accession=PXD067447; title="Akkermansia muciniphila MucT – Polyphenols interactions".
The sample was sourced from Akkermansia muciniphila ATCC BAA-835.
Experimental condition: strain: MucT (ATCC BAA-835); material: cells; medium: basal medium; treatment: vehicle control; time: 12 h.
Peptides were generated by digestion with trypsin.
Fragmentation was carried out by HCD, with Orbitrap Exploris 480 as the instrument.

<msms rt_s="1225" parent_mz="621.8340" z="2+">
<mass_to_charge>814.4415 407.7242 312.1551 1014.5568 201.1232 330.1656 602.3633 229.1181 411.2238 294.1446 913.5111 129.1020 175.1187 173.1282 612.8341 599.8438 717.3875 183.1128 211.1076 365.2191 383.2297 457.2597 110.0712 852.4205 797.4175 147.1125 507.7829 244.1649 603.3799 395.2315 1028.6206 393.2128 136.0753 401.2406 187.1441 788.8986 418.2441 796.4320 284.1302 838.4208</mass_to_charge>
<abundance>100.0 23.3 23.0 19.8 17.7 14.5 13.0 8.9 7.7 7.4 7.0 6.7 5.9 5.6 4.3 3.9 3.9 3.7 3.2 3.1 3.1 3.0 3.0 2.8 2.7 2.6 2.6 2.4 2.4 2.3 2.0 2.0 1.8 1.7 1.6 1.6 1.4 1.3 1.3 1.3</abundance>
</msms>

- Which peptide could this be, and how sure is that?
  1) EVTVPDALKDR [very likely, 90%]

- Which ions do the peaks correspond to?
  y1 175.1187; a2 201.1232; b2-H2O 211.1076; b2 229.1181; b3-H2O 312.1551; b3 330.1656; y7++ 407.7242; b4-H2O 411.2238; y3 418.2441; y8++ 457.2597; y9++ 507.7829; y5 602.3633; prec-H2O++ 612.8341; y6 717.3875; y7-H2O 796.4320; y7-NH3 797.4175; y7 814.4415; y8 913.5111; y9 1014.5568

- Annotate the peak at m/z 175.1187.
  The m/z 175.1187 peak is y1, meaning the last residue (R), charge 1+.

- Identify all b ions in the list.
  b2 and b3.

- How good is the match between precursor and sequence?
  Computed m/z 621.8381, giving -6.5 ppm error.